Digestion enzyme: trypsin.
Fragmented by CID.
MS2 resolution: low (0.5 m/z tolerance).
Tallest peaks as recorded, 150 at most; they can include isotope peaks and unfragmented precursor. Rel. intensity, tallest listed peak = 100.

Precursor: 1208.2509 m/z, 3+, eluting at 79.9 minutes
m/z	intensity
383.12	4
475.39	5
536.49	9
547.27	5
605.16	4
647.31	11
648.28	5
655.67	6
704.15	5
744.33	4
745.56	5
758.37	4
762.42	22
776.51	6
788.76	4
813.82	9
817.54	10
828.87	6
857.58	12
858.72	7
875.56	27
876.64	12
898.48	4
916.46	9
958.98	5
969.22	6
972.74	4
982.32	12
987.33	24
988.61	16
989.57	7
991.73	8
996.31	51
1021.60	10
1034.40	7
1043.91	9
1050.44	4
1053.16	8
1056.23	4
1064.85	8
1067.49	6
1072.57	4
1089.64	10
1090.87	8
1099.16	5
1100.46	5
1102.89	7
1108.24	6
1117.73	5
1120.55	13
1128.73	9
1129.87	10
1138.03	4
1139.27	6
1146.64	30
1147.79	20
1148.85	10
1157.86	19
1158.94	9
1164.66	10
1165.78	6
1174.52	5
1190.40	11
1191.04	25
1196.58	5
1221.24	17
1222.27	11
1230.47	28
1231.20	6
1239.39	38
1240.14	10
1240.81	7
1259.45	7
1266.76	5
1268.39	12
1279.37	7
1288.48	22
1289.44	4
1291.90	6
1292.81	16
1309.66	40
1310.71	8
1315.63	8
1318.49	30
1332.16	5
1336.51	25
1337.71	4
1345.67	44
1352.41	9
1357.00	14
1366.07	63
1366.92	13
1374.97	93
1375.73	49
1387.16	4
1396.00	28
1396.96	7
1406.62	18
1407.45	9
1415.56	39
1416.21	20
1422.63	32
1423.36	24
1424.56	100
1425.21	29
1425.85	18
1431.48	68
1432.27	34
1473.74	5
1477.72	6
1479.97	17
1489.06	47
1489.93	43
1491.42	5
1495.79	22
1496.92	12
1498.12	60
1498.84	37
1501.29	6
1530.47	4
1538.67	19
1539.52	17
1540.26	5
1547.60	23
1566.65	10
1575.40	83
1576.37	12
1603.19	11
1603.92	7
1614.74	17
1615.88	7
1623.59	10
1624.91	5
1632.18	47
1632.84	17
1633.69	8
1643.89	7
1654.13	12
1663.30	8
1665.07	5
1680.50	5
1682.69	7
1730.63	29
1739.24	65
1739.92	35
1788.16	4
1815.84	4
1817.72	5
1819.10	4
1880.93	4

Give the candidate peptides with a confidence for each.
DIATEVFGTDDPEEIGKYFADYGTILDTANTLK
How sure: very strong

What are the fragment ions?
383.12 (b4-H2O) | 475.39 (y4) | 647.31 (y6) | 648.28 (y6 13C) | 744.33 (y7-H2O) | 758.37 (b7-H2O) | 762.42 (y7) | 776.51 (b7) | 875.56 (y8) | 876.64 (y8 13C) | 916.46 (b9-H2O) | 988.61 (y9) | 989.57 (y9 13C) | 996.31 (y18^2) | 1072.57 (y10-NH3) | 1089.64 (y10) | 1146.64 (y11) | 1147.79 (y11 13C) | 1157.86 (b21^2) | 1164.66 (b11) | 1165.78 (b11 13C) | 1221.24 (y22-H2O^2) | 1239.39 (b22^2) | 1309.66 (y12) | 1310.71 (y12 13C) | 1318.49 (b24^2) | 1374.97 (b25^2) | 1396.00 (y25^2) | 1406.62 (y13-H2O) | 1407.45 (y13-H2O 13C) | 1424.56 (y13 or y26^2) | 1431.48 (b26^2) | 1477.72 (y14-H2O) | 1489.06 (b27^2) | 1495.79 (y14) | 1496.92 (y14 13C) | 1498.12 (y27^2) | 1547.60 (y28^2) | 1614.74 (b15-H2O) | 1615.88 (b15-H2O 13C) | 1624.91 (y15-H2O) | 1632.18 (b30^2) | 1632.84 (b15) | 1633.69 (b15 13C) | 1739.24 (b32^2) | 1817.72 (b17)

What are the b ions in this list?
b7, b11, b15, b17, b21, b22, b24, b25, b26, b27, b30 and b32.

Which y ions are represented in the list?
y4, y6, y7, y8, y9, y10, y11, y12, y14, y18, y25, y27 and y28.

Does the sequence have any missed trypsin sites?
1 (after K17).

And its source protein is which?
Multiple sugar transport system substrate-binding protein (SAMN02745229_02958, A0A1M6AGV5, Butyrivibrio fibrisolvens), residues 167 to 199.